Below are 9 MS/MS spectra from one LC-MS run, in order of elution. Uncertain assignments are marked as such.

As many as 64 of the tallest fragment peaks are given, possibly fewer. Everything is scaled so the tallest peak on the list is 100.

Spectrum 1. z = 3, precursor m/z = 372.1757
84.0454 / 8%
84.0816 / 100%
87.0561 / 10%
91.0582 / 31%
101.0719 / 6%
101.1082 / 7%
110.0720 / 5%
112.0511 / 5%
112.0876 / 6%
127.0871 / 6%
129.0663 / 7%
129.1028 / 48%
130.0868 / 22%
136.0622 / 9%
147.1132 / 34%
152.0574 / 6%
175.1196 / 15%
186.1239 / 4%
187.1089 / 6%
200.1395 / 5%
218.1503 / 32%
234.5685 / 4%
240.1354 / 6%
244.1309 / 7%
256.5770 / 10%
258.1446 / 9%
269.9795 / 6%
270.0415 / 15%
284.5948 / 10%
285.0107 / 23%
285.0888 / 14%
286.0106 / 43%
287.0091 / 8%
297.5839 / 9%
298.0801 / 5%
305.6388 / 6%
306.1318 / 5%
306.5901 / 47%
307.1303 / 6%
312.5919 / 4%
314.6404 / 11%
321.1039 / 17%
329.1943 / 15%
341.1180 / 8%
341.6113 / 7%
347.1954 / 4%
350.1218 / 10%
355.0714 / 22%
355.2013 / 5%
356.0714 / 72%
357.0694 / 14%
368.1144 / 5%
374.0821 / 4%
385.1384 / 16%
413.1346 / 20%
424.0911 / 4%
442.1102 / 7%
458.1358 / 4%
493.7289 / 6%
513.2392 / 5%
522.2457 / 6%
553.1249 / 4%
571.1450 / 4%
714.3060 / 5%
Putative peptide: AGSGKN[Deamidated]DHAEK - likely
Interpreted peaks: {"147.1132": "y1+", "347.1954": "y3+", "714.3060": "y6+", "493.7289": "y9++", "522.2457": "y10++", "129.0663": "b2+", "129.1028": "y1-H2O+", "130.0868": "y1-NH3+", "258.1446": "y2-H2O+", "513.2392": "y10-H2O++", "307.1303": "b7-H2O++", "101.0719": "a2+", "84.0454": "imm(E-H2O)", "84.0816": "imm(K-NH3)", "101.1082": "imm(K)", "110.0720": "imm(H)"}

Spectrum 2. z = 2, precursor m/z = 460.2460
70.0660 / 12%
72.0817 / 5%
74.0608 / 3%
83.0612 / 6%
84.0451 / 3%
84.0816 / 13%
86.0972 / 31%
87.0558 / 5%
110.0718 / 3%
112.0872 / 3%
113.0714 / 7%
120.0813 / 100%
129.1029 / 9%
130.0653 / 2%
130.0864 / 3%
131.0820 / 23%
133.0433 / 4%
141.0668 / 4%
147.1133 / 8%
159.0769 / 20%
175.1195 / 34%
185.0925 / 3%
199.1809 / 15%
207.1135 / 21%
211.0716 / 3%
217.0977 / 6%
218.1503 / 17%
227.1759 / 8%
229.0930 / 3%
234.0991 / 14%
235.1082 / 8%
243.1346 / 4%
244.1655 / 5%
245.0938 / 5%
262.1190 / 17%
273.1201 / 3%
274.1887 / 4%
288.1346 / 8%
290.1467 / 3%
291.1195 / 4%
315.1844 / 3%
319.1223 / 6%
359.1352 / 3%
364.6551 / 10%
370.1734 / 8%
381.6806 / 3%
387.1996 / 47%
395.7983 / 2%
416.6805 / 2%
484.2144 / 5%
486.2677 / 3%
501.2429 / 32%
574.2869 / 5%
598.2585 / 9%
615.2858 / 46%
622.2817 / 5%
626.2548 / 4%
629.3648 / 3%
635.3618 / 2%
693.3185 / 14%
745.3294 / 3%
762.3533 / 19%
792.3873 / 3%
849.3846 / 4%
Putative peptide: ILASSGTDR - toss-up
Interpreted peaks: {"175.1195": "y1+", "290.1467": "y2+", "622.2817": "y6+", "693.3185": "y7+", "227.1759": "b2+", "273.1201": "y2-NH3+", "199.1809": "a2+", "74.0608": "imm(T)", "86.0972": "imm(L/I)", "112.0872": "imm(R-NH3)"}

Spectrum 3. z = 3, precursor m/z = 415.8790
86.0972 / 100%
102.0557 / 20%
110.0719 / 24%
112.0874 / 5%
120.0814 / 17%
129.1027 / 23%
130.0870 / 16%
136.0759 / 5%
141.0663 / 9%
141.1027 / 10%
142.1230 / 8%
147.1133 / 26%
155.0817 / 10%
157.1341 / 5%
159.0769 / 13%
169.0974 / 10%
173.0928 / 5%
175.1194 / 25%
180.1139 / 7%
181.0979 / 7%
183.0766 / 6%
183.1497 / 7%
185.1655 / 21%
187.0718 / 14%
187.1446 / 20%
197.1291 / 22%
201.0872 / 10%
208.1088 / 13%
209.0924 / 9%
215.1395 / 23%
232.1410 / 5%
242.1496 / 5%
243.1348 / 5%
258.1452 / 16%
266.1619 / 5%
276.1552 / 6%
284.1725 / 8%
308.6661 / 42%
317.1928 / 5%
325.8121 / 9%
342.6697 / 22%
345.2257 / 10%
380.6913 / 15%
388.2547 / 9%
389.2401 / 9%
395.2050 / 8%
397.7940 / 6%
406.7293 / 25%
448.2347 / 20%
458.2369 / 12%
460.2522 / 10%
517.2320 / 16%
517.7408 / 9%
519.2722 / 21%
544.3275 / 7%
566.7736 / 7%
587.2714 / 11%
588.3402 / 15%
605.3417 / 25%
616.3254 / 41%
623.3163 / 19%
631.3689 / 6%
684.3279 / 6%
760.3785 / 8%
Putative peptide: IVGSEHYDVAR - very likely
Modified residues: none | Backbone bonds with an ion: 6 of 10
Interpreted peaks: {"175.1194": "y1+", "345.2257": "y3+", "460.2522": "y4+", "760.3785": "y6+", "380.6913": "y6++", "566.7736": "y10++", "623.3163": "b6+", "185.1655": "a2+", "86.0972": "imm(L/I)", "102.0557": "imm(E)", "110.0719": "imm(H)", "112.0874": "imm(R-NH3)", "136.0759": "imm(Y)"}

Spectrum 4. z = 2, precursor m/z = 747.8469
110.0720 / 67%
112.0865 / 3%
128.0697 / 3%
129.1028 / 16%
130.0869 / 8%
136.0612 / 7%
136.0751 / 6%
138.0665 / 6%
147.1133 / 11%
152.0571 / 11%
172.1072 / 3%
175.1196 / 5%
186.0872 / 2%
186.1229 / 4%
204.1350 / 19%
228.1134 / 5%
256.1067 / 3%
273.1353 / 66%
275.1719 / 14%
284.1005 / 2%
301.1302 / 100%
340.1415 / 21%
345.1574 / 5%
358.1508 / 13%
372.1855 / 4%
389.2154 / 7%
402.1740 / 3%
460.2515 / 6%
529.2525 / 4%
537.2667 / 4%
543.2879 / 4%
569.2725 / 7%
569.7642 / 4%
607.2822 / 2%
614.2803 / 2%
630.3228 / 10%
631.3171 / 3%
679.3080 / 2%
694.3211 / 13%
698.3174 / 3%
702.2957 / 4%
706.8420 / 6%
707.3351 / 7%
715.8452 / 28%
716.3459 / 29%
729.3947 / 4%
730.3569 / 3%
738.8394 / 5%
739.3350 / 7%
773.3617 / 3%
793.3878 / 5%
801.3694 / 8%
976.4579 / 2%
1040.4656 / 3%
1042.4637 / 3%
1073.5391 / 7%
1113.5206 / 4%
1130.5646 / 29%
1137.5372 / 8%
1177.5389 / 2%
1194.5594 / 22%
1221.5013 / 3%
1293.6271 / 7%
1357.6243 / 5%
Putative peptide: HYGPGW[Trp->Kynurenin]VSM[Oxidation]ANAGK - very likely
Modified residues: oxidation to kynurenine on W6 and oxidation on M9 | Backbone bonds with an ion: 11 of 13
Interpreted peaks: {"147.1133": "y1+", "204.1350": "y2+", "275.1719": "y3+", "389.2154": "y4+", "460.2515": "y5+", "607.2822": "y6+", "694.3211": "y7+", "793.3878": "y8+", "1137.5372": "y11+", "569.2725": "y11++", "1194.5594": "y12+", "1357.6243": "y13+", "301.1302": "b2+", "358.1508": "b3+", "702.2957": "b6+", "801.3694": "b7+", "129.1028": "y1-H2O+", "130.0869": "y1-NH3+", "186.1229": "y2-H2O+", "372.1855": "y4-NH3+", "543.2879": "y6-CH4SO+", "630.3228": "y7-CH4SO+", "729.3947": "y8-CH4SO+", "1073.5391": "y11-CH4SO+", "1130.5646": "y12-CH4SO+", "1177.5389": "y12-NH3+", "1293.6271": "y13-CH4SO+", "340.1415": "b3-H2O+", "273.1353": "a2+", "715.8452": "parent-CH4SO++", "738.8394": "parent-H2O++", "739.3350": "parent-NH3++", "186.0872": "internal AN", "345.1574": "internal PGW[Trp->Kynurenin]", "110.0720": "imm(H)", "136.0751": "imm(Y)", "716.3459": "parent-CH4SO++ M+1"}

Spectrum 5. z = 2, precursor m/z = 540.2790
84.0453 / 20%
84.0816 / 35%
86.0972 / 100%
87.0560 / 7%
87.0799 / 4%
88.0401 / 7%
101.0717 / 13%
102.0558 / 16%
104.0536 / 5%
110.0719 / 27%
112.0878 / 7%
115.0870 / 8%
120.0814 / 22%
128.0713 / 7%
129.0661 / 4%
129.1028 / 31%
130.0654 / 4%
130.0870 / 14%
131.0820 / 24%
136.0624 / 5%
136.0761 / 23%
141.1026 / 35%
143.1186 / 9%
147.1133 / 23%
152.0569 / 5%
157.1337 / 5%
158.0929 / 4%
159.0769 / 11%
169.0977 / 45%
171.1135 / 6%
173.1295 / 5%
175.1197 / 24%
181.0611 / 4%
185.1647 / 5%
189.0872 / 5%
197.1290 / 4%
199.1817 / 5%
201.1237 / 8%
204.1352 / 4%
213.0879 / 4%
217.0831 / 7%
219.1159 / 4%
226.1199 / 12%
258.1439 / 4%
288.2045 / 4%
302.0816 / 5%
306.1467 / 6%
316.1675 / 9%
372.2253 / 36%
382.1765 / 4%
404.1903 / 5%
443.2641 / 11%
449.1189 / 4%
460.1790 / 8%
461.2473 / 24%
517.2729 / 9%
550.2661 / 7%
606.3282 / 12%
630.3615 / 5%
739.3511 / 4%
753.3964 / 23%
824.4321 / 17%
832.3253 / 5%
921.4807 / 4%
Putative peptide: SAPAFYAPQK - near certain
Modified residues: none | Backbone bonds with an ion: 7 of 9
Interpreted peaks: {"147.1133": "y1+", "372.2253": "y3+", "443.2641": "y4+", "606.3282": "y5+", "753.3964": "y6+", "824.4321": "y7+", "921.4807": "y8+", "461.2473": "y8++", "159.0769": "b2+", "129.1028": "y1-H2O+", "130.0870": "y1-NH3+", "258.1439": "y2-NH3+", "131.0820": "a2+", "316.1675": "internal PAF", "382.1765": "internal AFY", "550.2661": "internal PAFYA", "84.0453": "imm(Q-NH3)", "84.0816": "imm(K-NH3)", "101.0717": "imm(Q)", "120.0814": "imm(F)", "136.0761": "imm(Y)"}

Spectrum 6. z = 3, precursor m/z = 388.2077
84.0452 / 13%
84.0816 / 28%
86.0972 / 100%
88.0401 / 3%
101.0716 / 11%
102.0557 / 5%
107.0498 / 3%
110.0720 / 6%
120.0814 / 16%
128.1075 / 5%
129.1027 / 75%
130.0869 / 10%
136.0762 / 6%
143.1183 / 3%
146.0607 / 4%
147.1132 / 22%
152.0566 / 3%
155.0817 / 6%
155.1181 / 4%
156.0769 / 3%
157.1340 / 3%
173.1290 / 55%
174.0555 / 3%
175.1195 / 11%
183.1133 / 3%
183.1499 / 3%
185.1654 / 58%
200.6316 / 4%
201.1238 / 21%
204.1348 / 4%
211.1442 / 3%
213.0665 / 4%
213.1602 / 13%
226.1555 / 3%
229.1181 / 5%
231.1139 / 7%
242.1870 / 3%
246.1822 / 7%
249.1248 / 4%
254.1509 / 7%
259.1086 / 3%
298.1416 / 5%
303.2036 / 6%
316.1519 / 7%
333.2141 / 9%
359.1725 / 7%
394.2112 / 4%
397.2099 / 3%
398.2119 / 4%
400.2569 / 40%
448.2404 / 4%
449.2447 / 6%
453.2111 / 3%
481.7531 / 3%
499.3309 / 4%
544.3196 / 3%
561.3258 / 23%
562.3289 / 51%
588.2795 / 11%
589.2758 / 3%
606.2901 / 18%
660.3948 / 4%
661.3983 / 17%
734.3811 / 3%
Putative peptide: TVDLKPDW[Trp->Kynurenin]GK - very likely
Modified residues: oxidation to kynurenine on W8 | Backbone bonds with an ion: 7 of 9
Interpreted peaks: {"147.1132": "y1+", "204.1348": "y2+", "394.2112": "y3+", "606.2901": "y5+", "734.3811": "y6+", "481.7531": "y8++", "201.1238": "b2+", "316.1519": "b3+", "129.1027": "y1-H2O+", "130.0869": "y1-NH3+", "588.2795": "y5-H2O+", "183.1133": "b2-H2O+", "298.1416": "b3-H2O+", "173.1290": "a2+", "84.0816": "imm(K-NH3)", "86.0972": "imm(L/I)", "88.0401": "imm(D)"}

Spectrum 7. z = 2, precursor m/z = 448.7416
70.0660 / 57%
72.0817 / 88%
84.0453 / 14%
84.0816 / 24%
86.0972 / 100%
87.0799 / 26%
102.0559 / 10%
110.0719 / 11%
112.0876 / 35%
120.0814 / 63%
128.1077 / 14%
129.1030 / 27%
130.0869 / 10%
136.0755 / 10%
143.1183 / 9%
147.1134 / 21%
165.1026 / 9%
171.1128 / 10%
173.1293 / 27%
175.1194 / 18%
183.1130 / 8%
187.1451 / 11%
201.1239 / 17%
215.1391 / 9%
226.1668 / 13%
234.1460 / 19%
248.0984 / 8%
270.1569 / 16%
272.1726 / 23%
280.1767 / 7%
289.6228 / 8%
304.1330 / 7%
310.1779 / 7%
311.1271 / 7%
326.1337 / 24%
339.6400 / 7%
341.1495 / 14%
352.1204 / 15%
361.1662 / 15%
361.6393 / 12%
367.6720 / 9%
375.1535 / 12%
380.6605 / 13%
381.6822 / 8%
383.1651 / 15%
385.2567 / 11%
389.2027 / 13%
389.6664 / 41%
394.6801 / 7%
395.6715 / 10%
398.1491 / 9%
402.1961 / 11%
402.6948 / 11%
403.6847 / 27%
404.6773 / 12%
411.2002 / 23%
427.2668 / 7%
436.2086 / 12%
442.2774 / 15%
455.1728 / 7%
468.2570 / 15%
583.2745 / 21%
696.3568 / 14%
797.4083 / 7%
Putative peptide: VTLFSDSK - very likely
Modified residues: none | Backbone bonds with an ion: 6 of 7
Interpreted peaks: {"147.1134": "y1+", "234.1460": "y2+", "436.2086": "y4+", "583.2745": "y5+", "696.3568": "y6+", "797.4083": "y7+", "201.1239": "b2+", "129.1030": "y1-H2O+", "130.0869": "y1-NH3+", "183.1130": "b2-H2O+", "173.1293": "a2+", "72.0817": "imm(V)", "84.0816": "imm(K-NH3)", "86.0972": "imm(L/I)", "120.0814": "imm(F)"}

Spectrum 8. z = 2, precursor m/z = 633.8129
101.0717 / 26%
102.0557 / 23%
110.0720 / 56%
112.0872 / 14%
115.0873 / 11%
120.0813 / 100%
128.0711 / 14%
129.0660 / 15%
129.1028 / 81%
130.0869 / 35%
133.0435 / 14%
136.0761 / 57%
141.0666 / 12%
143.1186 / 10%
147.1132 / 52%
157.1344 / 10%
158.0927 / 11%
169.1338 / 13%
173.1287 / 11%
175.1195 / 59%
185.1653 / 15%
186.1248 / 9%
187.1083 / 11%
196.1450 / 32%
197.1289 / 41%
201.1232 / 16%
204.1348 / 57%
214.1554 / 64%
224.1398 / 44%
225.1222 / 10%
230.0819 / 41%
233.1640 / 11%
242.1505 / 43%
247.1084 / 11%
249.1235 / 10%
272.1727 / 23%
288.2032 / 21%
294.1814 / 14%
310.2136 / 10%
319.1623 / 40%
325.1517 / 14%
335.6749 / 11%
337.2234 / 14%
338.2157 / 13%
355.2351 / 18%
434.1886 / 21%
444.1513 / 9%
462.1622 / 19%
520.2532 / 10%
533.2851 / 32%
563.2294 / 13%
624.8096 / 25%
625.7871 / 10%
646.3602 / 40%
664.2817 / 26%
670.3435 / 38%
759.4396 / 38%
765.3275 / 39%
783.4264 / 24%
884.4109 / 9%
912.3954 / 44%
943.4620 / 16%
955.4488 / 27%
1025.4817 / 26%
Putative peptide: QLIFTTEDN[Deamidated]GK - near certain
Modified residues: deamidation on N9 | Backbone bonds with an ion: 9 of 10
Interpreted peaks: {"147.1132": "y1+", "204.1348": "y2+", "319.1623": "y3+", "434.1886": "y4+", "563.2294": "y5+", "664.2817": "y6+", "765.3275": "y7+", "912.3954": "y8+", "1025.4817": "y9+", "242.1505": "b2+", "355.2351": "b3+", "129.1028": "y1-H2O+", "130.0869": "y1-NH3+", "186.1248": "y2-H2O+", "187.1083": "y2-NH3+", "224.1398": "b2-H2O+", "225.1222": "b2-NH3+", "337.2234": "b3-H2O+", "101.0717": "a1+", "214.1554": "a2+", "624.8096": "parent-H2O++", "249.1235": "internal FT", "102.0557": "imm(E)", "120.0813": "imm(F)"}

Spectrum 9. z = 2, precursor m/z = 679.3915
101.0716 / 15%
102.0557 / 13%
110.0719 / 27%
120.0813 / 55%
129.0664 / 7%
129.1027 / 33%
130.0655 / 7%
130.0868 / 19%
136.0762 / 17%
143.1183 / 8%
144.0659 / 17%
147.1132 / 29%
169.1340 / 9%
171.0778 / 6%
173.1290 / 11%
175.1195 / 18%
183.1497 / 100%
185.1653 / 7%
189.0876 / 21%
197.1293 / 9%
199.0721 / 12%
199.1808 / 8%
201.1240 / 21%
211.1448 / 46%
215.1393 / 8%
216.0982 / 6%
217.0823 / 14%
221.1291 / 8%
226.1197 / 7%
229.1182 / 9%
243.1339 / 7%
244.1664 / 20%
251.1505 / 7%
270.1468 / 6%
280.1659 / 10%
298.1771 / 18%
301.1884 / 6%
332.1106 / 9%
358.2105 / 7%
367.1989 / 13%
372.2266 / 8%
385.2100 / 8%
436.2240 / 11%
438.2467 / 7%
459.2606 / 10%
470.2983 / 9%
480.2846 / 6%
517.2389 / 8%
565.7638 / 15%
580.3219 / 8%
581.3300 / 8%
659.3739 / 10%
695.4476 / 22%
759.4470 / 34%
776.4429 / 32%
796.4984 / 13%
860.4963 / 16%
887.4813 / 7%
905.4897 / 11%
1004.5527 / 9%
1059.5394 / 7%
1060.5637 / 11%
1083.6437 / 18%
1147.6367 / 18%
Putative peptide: PLSSLTPLIM[Oxidation]AAK - near certain
Modified residues: oxidation on M10 | Backbone bonds with an ion: 7 of 12
Interpreted peaks: {"147.1132": "y1+", "436.2240": "y4+", "759.4470": "y7+", "860.4963": "y8+", "1147.6367": "y11+", "211.1448": "b2+", "298.1771": "b3+", "385.2100": "b4+", "129.1027": "y1-H2O+", "130.0868": "y1-NH3+", "201.1240": "y2-NH3+", "372.2266": "y4-CH4SO+", "695.4476": "y7-CH4SO+", "796.4984": "y8-CH4SO+", "1083.6437": "y11-CH4SO+", "280.1659": "b3-H2O+", "367.1989": "b4-H2O+", "480.2846": "b5-H2O+", "581.3300": "b6-H2O+", "183.1497": "a2+"}

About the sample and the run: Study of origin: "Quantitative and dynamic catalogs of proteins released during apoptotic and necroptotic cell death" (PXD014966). Material from Homo sapiens was analysed. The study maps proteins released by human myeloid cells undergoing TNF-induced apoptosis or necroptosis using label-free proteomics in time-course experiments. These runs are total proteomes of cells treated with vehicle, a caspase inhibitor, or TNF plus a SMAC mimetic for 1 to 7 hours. The sample: time: 3 h; method: label-free. Protease used: trypsin. Ion dissociation was performed by HCD.